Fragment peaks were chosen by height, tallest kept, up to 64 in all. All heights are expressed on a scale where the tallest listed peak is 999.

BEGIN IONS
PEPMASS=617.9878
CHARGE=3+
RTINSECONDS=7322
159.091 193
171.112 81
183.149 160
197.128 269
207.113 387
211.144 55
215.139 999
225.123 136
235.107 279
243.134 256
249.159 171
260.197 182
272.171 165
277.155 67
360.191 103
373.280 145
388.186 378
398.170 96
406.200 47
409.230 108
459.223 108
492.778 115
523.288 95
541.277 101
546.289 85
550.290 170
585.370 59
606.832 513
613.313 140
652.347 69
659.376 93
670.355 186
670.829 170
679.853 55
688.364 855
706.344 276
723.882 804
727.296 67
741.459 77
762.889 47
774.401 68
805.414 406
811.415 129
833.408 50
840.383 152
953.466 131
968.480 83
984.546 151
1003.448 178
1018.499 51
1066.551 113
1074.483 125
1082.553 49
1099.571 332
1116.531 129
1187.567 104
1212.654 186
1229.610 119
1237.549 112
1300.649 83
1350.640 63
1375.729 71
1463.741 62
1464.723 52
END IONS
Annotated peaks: 260.197 = y2 +LK | 373.280 = y3 +I | 741.459 = y6 +RPD | 984.546 = y8 +NE | 492.778 = y8++ | 1099.571 = y9 +D | 550.290 = y9++ | 1212.654 = y10 +L | 606.832 = y10++ | 1375.729 = y11 +Y | 688.364 = y11++ | 723.882 = y12++ +A | 805.414 = y13++ +Y | 243.134 = b2 +EL | 406.200 = b3 +Y | 1082.553 = y9-NH3 | 679.853 = y11-NH3++ | 225.123 = b2-H2O | 388.186 = b3-H2O | 459.223 = b4-H2O | 215.139 = a2 | 207.113 = int(YA-CO) | 235.107 = int(YA) | 249.159 = int(LY-CO) | 277.155 = int(LY) | 398.170 = int(YAY)
Best hit: ELYAYLDNERPDILK (prob. 99%)
Chemical formula: C84H130N20O27
Monoisotopic mass: 1850.9414 Da
Error: +0.1 ppm
Intensity explained: 62%
Backbone bonds with an ion: 9 of 14
Protein: ATP synthase subunit alpha (atpA, O66907)
Protein positions: 460-474
Organism: Aquifex aeolicus
Observed mass: 1850.942 Da

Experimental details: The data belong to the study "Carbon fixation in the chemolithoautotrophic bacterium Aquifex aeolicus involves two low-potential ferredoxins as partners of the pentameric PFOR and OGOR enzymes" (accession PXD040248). The sample material stems from Aquifex aeolicus. Cells lysed, total soluble and membrane proteins solubilised in 5% SDS, trypsin digested on S-Trap micro columns; nano-LC C18 (EASY-spray) on Q Exactive Plus, top-10 data-dependent acquisition, Proteome Discoverer/Sequest search. Digestion was done with trypsin. Fragmentation = HCD.